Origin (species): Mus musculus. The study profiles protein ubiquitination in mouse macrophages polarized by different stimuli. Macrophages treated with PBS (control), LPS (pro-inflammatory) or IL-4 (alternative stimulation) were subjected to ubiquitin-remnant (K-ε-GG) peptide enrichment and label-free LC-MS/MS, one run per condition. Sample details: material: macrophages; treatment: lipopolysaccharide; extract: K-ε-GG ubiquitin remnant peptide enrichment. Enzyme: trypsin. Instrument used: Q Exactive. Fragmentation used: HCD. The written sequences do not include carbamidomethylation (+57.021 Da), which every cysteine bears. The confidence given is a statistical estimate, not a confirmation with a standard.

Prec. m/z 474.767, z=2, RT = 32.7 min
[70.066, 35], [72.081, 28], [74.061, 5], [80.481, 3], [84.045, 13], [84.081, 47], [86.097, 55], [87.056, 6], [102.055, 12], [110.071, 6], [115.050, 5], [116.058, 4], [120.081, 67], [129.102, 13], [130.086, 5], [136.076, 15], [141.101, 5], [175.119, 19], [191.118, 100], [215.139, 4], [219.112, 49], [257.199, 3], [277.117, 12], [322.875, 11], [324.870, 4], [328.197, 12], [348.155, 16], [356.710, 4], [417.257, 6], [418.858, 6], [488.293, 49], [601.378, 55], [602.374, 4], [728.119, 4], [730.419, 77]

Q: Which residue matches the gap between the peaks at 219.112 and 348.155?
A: The residue matching the gap of 129.043 is glutamate (E), residue mass 129.043.

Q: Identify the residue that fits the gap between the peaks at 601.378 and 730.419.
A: The difference is 129.041, which corresponds to glutamate (E), residue mass 129.043.

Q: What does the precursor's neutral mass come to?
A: First m/z − 1.00728, then × 2: 947.519 Da.

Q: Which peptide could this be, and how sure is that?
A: AFEIAK[GG]R
Match probability: 0.99

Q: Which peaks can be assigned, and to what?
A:
| m/z | ion |
|---|---|
| 84.045 | Imm-E-H2O |
| 86.097 | Imm-L/I |
| 102.055 | Imm-E |
| 120.081 | Imm-F |
| 175.119 | y1 |
| 191.118 | a2 |
| 219.112 | b2 |
| 277.117 | internal-FE |
| 348.155 | b3 |
| 356.710 | y5-H2O++ |
| 417.257 | y2 |
| 488.293 | y3 |
| 601.378 | y4 |
| 730.419 | y5 |

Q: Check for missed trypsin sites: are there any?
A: No, none.

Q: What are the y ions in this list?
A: y1, y2, y3, y4 and y5.

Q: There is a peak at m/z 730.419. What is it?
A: The annotation at m/z 730.419 is y5, which stands for the last 5 residues (EIAKR), charge 1+.

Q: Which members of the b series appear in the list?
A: b2 and b3.